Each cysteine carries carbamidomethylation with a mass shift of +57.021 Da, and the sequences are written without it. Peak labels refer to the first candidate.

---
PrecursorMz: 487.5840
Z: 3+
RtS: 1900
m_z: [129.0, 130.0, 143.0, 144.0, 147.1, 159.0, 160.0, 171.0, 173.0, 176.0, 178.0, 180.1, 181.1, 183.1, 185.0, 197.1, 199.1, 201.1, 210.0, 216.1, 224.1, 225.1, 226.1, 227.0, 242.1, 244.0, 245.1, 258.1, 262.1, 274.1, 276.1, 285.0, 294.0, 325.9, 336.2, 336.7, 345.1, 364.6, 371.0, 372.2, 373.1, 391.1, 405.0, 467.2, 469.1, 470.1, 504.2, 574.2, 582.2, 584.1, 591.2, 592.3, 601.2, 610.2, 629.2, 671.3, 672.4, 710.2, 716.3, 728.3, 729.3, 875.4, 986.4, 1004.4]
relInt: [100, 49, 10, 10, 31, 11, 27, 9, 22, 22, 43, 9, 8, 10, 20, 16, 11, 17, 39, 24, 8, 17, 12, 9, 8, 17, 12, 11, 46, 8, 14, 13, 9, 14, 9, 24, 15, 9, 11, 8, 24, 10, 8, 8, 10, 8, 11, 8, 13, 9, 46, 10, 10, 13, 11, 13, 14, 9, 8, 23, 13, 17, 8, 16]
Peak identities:
- y1, 147.1
- y2, 262.1
- y3, 391.1
- y4, 504.2
- y5, 591.2
- y6, 728.3
- y6++, 364.6
- y7, 875.4
- y8, 1004.4
- y10++, 610.2
- b2, 242.1
- y1-H2O, 129.0
- y3-H2O, 373.1
- y5-NH3, 574.2
- b2-H2O, 224.1
- b2-NH3, 225.1
- b6-NH3, 716.3
- y5 M+1, 592.3
- y6 M+1, 729.3
ID: KLSQEFHSLEDK [99%]
Calculated mass: 1459.7307 Da; Mass error: -0.4 ppm; Share of listed intensity explained: 38%

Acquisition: Protease for the digest: trypsin. Tandem mass spectra were obtained by HCD. Low-resolution MS/MS; allow 0.5 m/z on fragment masses.